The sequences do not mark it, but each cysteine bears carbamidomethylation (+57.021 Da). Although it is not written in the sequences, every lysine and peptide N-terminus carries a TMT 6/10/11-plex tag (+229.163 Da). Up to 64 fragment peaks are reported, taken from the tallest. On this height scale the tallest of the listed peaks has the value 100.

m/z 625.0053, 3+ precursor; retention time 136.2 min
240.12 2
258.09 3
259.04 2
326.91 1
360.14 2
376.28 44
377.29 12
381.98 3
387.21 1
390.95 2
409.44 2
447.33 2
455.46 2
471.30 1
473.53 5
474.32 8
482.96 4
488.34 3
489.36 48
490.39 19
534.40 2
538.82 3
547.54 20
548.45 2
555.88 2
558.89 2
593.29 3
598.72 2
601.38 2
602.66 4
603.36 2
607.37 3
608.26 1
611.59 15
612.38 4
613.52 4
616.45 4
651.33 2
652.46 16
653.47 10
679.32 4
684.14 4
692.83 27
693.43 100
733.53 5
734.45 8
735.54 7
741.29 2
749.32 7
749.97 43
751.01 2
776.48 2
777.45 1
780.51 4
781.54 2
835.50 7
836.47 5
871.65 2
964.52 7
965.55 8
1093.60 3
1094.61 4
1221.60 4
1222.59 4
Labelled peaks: 376.28: y1 +K; 489.36: y2 +I; 652.46: y3 +Y; 780.51: y4 +Q; 390.95: y4^2; 734.45: b4; 835.50: b5 +T; 964.52: b6 +E; 482.96: b6^2; 1093.60: b7 +E; 547.54: b7^2; 1221.60: b8 +Q; 611.59: b8^2; 692.83: b9^2 +Y; 749.32: b10^2 +I; 593.29: a3; 377.29: y1 iso1; 490.39: y2 iso1; 781.54: y4 iso1; 836.47: b5 iso1
Assignment: DFELTEEQYIK [0.99]
Molecular formula: C80[13C]8H135N15[15N]2O27; Theoretical neutral mass: 1871.9922 Da; Bond coverage: 7 of 10; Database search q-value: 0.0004; Protein: Progesterone-induced-blocking factor 1 (PIBF1, Q8WXW3); Location: 158-168; Species: Homo sapiens

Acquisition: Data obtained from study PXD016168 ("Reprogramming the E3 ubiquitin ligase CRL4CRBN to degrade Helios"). Sample organism: Homo sapiens. Experimental condition: run type: fraction series; strain: Jurkat; material: cells; health: T-cell acute lymphoblastic leukemia cell line; time: 4 hours; tmt channels: vehicle (DMSO) x3, ALV1 1 µM, ALV2 1 µM; fraction: 24. Protein cleavage by trypsin. Instrument and fragmentation method: Orbitrap Fusion Lumos, CID. Fragment tolerance: 0.5 m/z.